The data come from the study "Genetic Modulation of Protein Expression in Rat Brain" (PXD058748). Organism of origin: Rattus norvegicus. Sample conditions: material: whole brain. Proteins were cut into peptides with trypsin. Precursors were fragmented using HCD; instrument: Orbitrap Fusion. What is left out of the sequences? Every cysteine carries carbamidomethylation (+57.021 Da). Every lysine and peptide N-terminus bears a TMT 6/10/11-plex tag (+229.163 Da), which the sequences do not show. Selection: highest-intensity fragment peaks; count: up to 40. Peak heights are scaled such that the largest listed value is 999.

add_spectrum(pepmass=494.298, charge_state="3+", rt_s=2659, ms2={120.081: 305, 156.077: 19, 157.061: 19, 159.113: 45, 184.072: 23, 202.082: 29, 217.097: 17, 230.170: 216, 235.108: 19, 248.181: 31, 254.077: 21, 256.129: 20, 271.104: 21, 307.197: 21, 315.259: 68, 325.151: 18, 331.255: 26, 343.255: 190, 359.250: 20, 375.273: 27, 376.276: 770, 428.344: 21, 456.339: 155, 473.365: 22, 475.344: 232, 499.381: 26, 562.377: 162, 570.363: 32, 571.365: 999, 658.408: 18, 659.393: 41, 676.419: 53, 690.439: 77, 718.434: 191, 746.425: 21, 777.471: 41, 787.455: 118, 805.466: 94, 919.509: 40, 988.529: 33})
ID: LLDFSNSVK
Assignment confidence: very strong
Mods: only the fixed ones | Molecular formula: C62[13C]8H115N13[15N]2O19 | Calculated mass: 1479.8703 Da | Intensity explained: 92% | Bond coverage: 8 of 8 | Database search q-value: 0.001 | Source protein: Plastin-3 (Pls3, F1LPK7) | Taxon: Rattus norvegicus
What each peak is:
ion	m/z
F immonium	120.081
int. SN-H2O	184.072
int. SN	202.082
int. FS-H2O	217.097
intact tag	230.170
int. FS	235.108
a_1	315.259
b_1	343.255
y_1-NH3	359.250
y_1	376.276
a_2	428.344
b_2	456.339
y_2	475.344
y_3	562.377
b_3	571.365
y_4-H2O	658.408
y_4-NH3	659.393
y_4	676.419
a_4	690.439
b_4	718.434
y_5-NH3	746.425
a_5	777.471
b_5-H2O	787.455
b_5	805.466
b_6	919.509
b_7-H2O	988.529